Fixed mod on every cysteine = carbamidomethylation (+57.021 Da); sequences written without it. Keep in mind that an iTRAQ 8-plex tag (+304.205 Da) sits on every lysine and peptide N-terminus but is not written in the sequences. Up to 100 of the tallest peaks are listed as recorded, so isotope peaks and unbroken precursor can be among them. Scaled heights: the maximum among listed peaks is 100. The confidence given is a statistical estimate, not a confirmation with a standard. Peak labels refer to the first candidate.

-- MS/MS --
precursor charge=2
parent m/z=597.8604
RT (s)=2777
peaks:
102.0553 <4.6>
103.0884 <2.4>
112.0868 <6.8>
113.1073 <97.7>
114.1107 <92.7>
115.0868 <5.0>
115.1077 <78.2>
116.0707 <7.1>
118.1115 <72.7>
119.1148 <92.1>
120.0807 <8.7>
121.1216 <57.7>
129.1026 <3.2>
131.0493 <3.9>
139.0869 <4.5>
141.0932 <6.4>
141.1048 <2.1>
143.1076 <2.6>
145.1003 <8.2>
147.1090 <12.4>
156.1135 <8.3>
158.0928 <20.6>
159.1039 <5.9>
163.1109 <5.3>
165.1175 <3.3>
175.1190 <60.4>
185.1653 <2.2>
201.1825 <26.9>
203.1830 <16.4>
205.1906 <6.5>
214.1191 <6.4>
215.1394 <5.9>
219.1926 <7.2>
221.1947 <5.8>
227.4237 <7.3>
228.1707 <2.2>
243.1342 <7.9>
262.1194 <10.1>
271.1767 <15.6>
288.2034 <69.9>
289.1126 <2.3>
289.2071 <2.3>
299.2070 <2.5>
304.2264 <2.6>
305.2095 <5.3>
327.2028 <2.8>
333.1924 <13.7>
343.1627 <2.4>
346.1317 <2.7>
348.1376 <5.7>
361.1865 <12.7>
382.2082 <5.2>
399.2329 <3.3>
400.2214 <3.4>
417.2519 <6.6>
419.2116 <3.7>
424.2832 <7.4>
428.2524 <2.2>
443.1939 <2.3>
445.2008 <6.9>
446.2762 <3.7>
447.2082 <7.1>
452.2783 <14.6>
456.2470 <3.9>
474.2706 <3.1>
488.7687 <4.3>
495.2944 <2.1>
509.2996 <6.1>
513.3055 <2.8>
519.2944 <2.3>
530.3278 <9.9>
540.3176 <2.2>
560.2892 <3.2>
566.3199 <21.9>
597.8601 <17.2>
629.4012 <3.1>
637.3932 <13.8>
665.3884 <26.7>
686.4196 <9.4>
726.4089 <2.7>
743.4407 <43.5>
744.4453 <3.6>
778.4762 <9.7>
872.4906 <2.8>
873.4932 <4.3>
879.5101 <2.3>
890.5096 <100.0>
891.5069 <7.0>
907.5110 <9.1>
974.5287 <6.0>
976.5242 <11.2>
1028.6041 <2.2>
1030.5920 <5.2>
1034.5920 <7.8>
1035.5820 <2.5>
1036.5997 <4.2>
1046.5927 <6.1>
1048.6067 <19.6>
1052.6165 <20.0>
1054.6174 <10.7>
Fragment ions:
- reporter ion, 113.1073
- reporter ion, 114.1107
- reporter ion, 119.1148
- reporter ion, 115.1077
- reporter ion, 118.1115
- y2, 288.2034
- y1, 175.1190
- reporter ion, 121.1216
- y7, 743.4407
- b4, 665.3884
- b3, 566.3199
- y1-NH3, 158.0928
- precursor 2+, 597.8601
- y2-NH3, 271.1767
- b1, 452.2783
- a4, 637.3932
- y4, 530.3278
- b5, 778.4762
- y6, 686.4196
- b6, 907.5110
- a1, 424.2832
- immonium R-NH3, 112.0868
- y3, 417.2519
- GGV internal, 214.1191
- b2, 509.2996
- immonium E, 102.0553
- y7 M+1, 744.4453
- y3-NH3, 400.2214
- y3-H2O, 399.2329
- y5, 629.4012
- GGVI internal, 327.2028
- y4-NH3, 513.3055
- y7-NH3, 726.4089
- y2 M+1, 289.2071
Suggested sequence: FGGVIELR, probability 99%
PTMs: only the fixed ones
Theoretical neutral mass: 1193.7075 Da
Error: -1.1 ppm
Explained intensity: 64%
Species: Capra hircus
Measured neutral mass: 1193.706 Da
Order not shown by the fragments: none

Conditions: The sample was prepared from Capra hircus. Ovarian proteins extracted, trypsin digested, iTRAQ labelled and pooled; Easy-nLC 1200 C18 nano-LC (60 min gradient) coupled to Orbitrap Exploris 480, nano-ESI positive, data-dependent acquisition with HCD. enzyme=trypsin.